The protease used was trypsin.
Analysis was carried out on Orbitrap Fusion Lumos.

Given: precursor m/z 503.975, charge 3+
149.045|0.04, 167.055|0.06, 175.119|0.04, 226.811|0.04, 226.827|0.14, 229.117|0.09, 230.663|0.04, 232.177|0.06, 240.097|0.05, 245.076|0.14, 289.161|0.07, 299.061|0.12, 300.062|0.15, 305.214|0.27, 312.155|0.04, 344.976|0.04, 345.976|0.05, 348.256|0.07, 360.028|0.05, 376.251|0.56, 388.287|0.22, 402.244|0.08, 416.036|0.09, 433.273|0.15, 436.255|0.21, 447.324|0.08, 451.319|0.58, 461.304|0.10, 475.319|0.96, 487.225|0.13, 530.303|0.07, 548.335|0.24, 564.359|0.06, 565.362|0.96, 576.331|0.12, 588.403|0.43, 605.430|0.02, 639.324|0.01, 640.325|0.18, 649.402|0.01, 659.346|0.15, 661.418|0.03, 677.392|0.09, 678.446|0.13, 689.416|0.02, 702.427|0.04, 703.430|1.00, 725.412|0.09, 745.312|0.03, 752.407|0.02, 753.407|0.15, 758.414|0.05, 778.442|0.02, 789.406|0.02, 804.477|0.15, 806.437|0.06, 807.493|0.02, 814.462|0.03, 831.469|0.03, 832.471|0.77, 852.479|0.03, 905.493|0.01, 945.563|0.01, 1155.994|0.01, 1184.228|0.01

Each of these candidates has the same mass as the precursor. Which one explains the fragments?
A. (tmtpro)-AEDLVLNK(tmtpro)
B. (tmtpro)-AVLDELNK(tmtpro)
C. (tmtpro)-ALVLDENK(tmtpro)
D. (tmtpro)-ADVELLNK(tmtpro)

Answer: B ((tmtpro)-AVLDELNK(tmtpro)). Totals of matched b and y ions: 6 for A, 10 for B, 5 for C and 6 for D.

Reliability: very strong
Peaks accounted for:
703.43,b4
565.36,y2
475.32,b2
832.47,b5
451.32,y1
376.25,b1
588.40,b3
305.21,tag ion
548.34,y2-NH3
804.48,a5
245.08,int. DE
678.45,y3
229.12,int. LD
447.32,a2
348.26,a1
814.46,b5-H2O
661.42,y3-NH3
807.49,y4
945.56,b6
905.49,y5-NH3
Further peaks fit a co-eluting peptide: (tmtpro)-YDGLVEQLGGR, charge 3, m/z 504.28; its peaks: y1 175.12, y3 289.16, y4 402.24, y5 530.30, b3 640.33, y6 659.35, b4 753.41, y7 758.41, b5 852.48